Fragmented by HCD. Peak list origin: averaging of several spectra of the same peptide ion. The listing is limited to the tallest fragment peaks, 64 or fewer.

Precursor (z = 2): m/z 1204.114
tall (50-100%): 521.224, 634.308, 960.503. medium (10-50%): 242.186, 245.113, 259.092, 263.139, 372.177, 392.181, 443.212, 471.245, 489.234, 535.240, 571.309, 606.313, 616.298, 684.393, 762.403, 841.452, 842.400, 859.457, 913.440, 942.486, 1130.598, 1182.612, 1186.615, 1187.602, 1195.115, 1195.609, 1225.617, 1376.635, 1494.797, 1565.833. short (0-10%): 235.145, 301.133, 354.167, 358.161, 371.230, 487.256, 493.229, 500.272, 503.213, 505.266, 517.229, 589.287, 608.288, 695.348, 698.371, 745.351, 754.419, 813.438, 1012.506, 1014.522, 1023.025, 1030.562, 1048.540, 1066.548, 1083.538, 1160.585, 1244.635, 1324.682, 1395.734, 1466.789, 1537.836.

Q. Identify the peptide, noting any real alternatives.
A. RLENQLSPATDVAVAPHSSASKE
Assignment confidence: very strong

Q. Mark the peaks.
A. y6 at 608.29, b13^2 at 698.37, y7 at 745.35, b6 at 754.42, b7 at 841.45, y8 at 842.40, y9 at 913.44, y10 at 1012.51, b20-17^2 at 1014.52, b20^2 at 1023.03, b21^2 at 1066.55, y11 at 1083.54, b22^2 at 1130.60, y12 at 1182.61, prec-18^2 at 1195.12, prec-17^2 at 1195.61, b11 at 1225.62, b12 at 1324.68, b13 at 1395.73, a14 at 1466.79, b14 at 1494.80, a15 at 1537.84, b15 at 1565.83